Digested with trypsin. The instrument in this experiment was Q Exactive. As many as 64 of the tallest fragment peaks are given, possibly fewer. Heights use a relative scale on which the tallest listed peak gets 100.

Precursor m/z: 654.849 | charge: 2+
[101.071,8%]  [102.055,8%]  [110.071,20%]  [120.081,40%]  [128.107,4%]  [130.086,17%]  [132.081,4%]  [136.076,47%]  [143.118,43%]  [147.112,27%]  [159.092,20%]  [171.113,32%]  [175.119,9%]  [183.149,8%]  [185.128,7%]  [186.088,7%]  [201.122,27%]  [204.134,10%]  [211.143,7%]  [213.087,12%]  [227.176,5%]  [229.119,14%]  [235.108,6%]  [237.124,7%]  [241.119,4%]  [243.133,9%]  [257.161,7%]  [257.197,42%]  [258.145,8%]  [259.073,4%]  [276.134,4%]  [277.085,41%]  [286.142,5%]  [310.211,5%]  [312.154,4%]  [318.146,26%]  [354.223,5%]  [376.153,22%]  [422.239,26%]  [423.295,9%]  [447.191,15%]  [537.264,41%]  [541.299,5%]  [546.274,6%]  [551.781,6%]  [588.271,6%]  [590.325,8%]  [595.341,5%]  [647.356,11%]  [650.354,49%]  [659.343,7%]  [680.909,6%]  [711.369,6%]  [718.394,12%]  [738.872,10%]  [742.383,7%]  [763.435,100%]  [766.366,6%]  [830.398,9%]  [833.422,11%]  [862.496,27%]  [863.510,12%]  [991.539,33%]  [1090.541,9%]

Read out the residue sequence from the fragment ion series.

At charge 2+, a precursor m/z of 654.849 gives a neutral mass of 1307.683 Da.

y ions, from the C-terminus, starting at water plus a proton (19.018):
y1 147.112: +128.094 = K
y3 422.239: +275.127 = possibly F + Q, or K + M(+15.99) (order not shown)
y4 537.264: +115.025 = D
y5 650.354: +113.090 = L/I
y6 763.435: +113.081 = L/I
y7 862.496: +99.061 = V
y8 991.539: +129.043 = E
Beyond the last y ion, up to the whole peptide (MH+): 317.15 = a gap that this step does not resolve

b series (read from the N-terminus; start 1.007, a proton):
b2 171.113: +170.106 = possibly A + V, or G + L/I (order not shown)
b3 318.146: +147.033 = M(+15.99)
b4 447.191: +129.045 = E
b6 659.343: +212.152 = possibly L/I + V (order not shown)

Result: <gap 170.106>M(+15.99)EVLLD<gap 275.127>K, incomplete where a mass is shown. Each L may be isoleucine.

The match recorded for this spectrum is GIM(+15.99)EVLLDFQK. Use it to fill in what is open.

The gap of 170.106 is GI, calculated 170.106.
The gap of 275.127 is FQ, calculated 275.127.
Whole peptide: calculated 1307.680 Da, measured 1307.683.

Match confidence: very high, 99%
Ion assignments: 101.071 Imm-Q, 102.055 Imm-E, 120.081 Imm-F, 130.086 y1-NH3, 143.118 a2, 147.112 y1, 171.113 b2, 201.122 internal EV-CO, 227.176 internal LL, 229.119 internal EV, 257.161 y2-H2O, 258.145 y2-NH3, 259.073 internal M(+15.99)E-H2O, 276.134 internal FQ, 277.085 internal M(+15.99)E, 318.146 b3, 376.153 internal M(+15.99)EV, 422.239 y3, 447.191 b4, 537.264 y4, 595.341 b6-CH4SO, 650.354 y5, 659.343 b6, 763.435 y6, 862.496 y7, 991.539 y8